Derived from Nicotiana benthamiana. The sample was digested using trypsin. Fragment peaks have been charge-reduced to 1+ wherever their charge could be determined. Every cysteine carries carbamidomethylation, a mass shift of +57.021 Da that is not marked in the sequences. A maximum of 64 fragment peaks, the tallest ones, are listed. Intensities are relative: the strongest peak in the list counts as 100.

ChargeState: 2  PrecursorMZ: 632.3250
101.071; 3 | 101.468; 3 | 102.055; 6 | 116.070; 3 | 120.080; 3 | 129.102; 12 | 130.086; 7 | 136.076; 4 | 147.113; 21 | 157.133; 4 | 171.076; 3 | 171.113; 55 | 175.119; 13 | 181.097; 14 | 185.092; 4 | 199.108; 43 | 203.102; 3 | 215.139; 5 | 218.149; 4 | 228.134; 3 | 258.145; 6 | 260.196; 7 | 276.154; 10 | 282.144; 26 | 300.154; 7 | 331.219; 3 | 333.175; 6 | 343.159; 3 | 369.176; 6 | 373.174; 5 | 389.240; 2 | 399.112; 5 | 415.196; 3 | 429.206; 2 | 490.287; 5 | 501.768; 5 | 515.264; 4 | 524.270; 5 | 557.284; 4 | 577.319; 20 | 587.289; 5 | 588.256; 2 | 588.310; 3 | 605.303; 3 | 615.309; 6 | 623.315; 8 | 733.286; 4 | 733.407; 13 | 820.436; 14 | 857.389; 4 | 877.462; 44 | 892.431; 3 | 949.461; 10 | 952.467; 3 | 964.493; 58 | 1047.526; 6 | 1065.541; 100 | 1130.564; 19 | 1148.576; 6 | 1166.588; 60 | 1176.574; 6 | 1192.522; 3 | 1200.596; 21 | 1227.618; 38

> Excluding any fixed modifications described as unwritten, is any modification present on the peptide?
No, there is none to report.

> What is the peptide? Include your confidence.
PTTSGSGVSTLEK, probability 99%

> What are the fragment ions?
imm. E 102.055; y1-H2O 129.102; y1-NH3 130.086; y1 147.113; a2 171.113; b2-H2O 181.097; int TT-H2O 185.092; b2 199.108; int TT 203.102; int TL 215.139; y2-H2O 258.145; y2 276.154; b3-H2O 282.144; b3 300.154; b4-H2O 369.176; y3 389.240; y4 490.287; y11-H2O^2 524.270; y5 577.319; b7 588.256; precursor-H2O^2 623.315; y7 733.407; y8 820.436; y9 877.462; y10 964.493; y11-H2O 1047.526; y11 1065.541; y12-H2O 1148.576; y12 1166.588

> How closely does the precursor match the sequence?
The calculated m/z is 632.3250, so the error is 0.0 ppm.

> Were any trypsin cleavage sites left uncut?
No.